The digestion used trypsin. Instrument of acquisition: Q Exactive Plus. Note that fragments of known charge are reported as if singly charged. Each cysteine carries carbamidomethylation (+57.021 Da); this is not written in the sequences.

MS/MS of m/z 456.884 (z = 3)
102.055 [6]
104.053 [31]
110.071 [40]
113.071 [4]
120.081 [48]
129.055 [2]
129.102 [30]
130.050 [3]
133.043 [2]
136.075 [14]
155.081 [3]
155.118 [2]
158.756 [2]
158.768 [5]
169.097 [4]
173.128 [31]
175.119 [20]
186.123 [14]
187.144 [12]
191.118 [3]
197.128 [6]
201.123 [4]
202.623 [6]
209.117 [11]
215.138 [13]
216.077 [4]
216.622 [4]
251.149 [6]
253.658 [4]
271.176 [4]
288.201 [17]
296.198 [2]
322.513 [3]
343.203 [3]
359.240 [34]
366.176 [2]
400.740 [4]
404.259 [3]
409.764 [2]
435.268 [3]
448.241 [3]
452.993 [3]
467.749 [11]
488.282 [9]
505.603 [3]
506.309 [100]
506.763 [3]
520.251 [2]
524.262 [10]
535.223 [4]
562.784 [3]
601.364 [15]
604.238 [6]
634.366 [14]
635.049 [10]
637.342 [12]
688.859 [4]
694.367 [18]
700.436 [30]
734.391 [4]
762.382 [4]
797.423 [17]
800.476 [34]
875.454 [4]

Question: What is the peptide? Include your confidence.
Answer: NVCTEAGMFAIR (0.99)

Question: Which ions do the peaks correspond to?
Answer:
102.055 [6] immonium E
104.053 [31] immonium M
110.071 [40] ?
113.071 [4] ?
120.081 [48] immonium F
129.055 [2] ?
129.102 [30] ?
130.050 [3] ?
133.043 [2] immonium C(cam)
136.075 [14] ?
155.081 [3] ?
155.118 [2] ?
158.756 [2] ?
158.768 [5] ?
169.097 [4] ?
173.128 [31] ?
175.119 [20] y1
186.123 [14] a2
187.144 [12] ?
191.118 [3] ?
197.128 [6] ?
201.123 [4] ?
202.623 [6] ?
209.117 [11] ?
215.138 [13] ?
216.077 [4] ?
216.622 [4] ?
251.149 [6] ?
253.658 [4] y4^2
271.176 [4] y2-NH3
288.201 [17] y2
296.198 [2] ?
322.513 [3] ?
343.203 [3] ?
359.240 [34] y3
366.176 [2] ?
400.740 [4] ?
404.259 [3] ?
409.764 [2] ?
435.268 [3] ?
448.241 [3] ?
452.993 [3] ?
467.749 [11] ?
488.282 [9] ?
505.603 [3] ?
506.309 [100] y4
506.763 [3] ?
520.251 [2] ?
524.262 [10] ?
535.223 [4] ?
562.784 [3] ?
601.364 [15] ?
604.238 [6] b5
634.366 [14] ?
635.049 [10] ?
637.342 [12] y5
688.859 [4] ?
694.367 [18] y6
700.436 [30] ?
734.391 [4] ?
762.382 [4] ?
797.423 [17] ?
800.476 [34] ?
875.454 [4] ?

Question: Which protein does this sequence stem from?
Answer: 26S proteasome regulatory subunit 10B (PSMC6, P62333), residues 345 to 356.